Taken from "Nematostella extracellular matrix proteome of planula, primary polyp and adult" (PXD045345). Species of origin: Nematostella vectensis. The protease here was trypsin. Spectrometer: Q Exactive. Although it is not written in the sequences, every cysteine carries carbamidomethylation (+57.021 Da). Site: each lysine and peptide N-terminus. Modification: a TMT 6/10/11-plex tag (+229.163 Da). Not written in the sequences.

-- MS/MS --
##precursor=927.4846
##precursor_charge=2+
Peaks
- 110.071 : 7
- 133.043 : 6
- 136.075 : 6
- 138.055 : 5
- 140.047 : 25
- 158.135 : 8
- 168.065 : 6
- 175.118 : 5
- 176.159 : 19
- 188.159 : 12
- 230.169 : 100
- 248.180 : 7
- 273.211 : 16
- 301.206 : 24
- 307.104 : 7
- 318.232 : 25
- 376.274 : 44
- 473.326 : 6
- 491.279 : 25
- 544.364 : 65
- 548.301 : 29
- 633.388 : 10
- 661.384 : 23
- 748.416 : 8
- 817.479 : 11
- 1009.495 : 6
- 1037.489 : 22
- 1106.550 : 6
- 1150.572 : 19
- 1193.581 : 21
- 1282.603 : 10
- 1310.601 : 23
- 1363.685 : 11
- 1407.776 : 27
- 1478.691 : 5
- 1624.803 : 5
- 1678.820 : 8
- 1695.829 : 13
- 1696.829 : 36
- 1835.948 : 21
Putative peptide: AW[+3.9949]GISCELCPAK
Confidence in the match: 90%
Lower-ranked matches: none
PTMs: oxidation to kynurenine on W2
Calculated monoisotopic mass: 1852.9581 Da
Error: -1.9 ppm
Share of listed intensity explained: 66%
Bond coverage: 9 of 11
Source protein: Uncharacterized protein (NEMVEDRAFT_v1g212, A7SBZ1)
Location: 607-618
Species: Nematostella vectensis
Ion assignments:
| m/z | ion |
|---|---|
| 376.27 | y1+ |
| 544.36 | y3+ |
| 817.48 | y5+ |
| 1106.55 | y7+ |
| 1193.58 | y8+ |
| 1363.69 | y10+ |
| 301.21 | b1+ |
| 491.28 | b2+ |
| 548.30 | b3+ |
| 661.38 | b4+ |
| 748.42 | b5+ |
| 1037.49 | b7+ |
| 1150.57 | b8+ |
| 1310.60 | b9+ |
| 1478.69 | b11+ |
| 273.21 | a1+ |
| 633.39 | a4+ |
| 1009.50 | a7+ |
| 1282.60 | a9+ |
| 133.04 | imm. C(cam) |
| 230.17 | whole tag |